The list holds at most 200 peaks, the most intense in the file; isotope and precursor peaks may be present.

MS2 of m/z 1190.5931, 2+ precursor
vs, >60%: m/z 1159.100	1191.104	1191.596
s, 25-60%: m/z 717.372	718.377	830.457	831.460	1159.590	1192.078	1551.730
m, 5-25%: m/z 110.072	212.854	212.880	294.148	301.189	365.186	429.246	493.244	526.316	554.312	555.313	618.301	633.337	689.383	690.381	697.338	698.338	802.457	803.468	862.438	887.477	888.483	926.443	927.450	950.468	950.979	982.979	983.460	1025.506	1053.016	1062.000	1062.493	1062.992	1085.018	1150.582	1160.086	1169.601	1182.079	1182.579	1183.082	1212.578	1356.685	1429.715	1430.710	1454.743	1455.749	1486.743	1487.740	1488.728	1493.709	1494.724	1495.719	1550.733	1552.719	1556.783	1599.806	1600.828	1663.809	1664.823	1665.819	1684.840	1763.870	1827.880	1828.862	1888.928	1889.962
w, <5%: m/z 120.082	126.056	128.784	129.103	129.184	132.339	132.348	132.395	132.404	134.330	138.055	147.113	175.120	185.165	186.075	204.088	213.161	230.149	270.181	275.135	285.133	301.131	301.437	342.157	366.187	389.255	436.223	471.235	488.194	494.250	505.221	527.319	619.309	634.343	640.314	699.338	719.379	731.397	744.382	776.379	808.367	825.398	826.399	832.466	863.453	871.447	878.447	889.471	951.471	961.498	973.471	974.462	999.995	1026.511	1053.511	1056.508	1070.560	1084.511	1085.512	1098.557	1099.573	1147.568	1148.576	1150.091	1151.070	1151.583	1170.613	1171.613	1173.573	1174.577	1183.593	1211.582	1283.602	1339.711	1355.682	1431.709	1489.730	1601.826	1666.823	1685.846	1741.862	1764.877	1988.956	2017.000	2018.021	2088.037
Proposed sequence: VIGFHYLGPNAGEVTQGFGAAM(ox)K, high, 99%
Molecular formula: C108H162N28O31S | Theoretical neutral mass: 2379.1682 Da | Mass error: +1.5 ppm | Intensity explained: 42% | Bond coverage: 17 of 22 | Protein match: thioredoxin-disulfide reductase (NADPH) (txnrd3, A0A8M1PCD1) | Organism: Danio rerio | Measured neutral mass: 2379.172 Da | Stretches of unproven order: V1-I2, F4-H5, P9-A11, G12-E13
Assignments: imm. H (110.072), imm. F (120.082), y1-H2O (129.103), y1 (147.113), a2 (185.165), b2 (213.161), y2-CH4SO (230.149), b3 (270.181), y2 (294.148), y3-CH4SO (301.189), internal GFH (342.157), y3 (365.186), y3 M+1 (366.187), y5-CH4SO (429.246), y4 (436.223), internal HYLG (471.235), y5 (493.244), y5 M+1 (494.250), internal GFHY (505.221), a5 (526.316), a5 M+1 (527.319), b5 (554.312), b5 M+1 (555.313), y7-CH4SO (633.337), y7-CH4SO M+1 (634.343), y6 (640.314), a6 (689.383), a6 M+1 (690.381), y7 (697.338), y7 M+1 (698.338), y7 M+2 (699.338), b6 (717.372), b6 M+1 (718.377), b6 M+2 (719.379), a7 (802.457), y8-NH3 (808.367), y8 (825.398), y8 M+1 (826.399), b7 (830.457), b7 M+1 (831.460), b7 M+2 (832.466), b17-NH3++ (862.438), b8 (887.477), b8 M+1 (888.483), y9 (926.443), y9 M+1 (927.450), y19-H2O++ (973.471), b20-NH3++ (999.995), y10 (1025.506), y10 M+1 (1026.511), y21++ (1084.511), b11 (1169.601), b11 M+1 (1170.613), b11 M+2 (1171.613), p-NH3++ (1182.079), p-NH3++ M+1 (1182.579), p-NH3++ M+2 (1183.082), p-NH3++ M+3 (1183.593), y12 (1211.582), y12 M+1 (1212.578), b13 (1355.682), y15-CH4SO (1429.715), y15-CH4SO M+1 (1430.710), y15-CH4SO M+2 (1431.709), b14 (1454.743), b14 M+1 (1455.749), y15 (1493.709), y15 M+1 (1494.724), y15 M+2 (1495.719), y16 (1550.733), y16 M+1 (1551.730), y17-CH4SO (1599.806), y17 (1663.809)

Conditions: The analysed material came from Danio rerio. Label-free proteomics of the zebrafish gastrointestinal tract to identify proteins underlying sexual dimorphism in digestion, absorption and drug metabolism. Digestion of the proteins employed trypsin. Mass spectrometer Q Exactive HF, fragmentation HCD.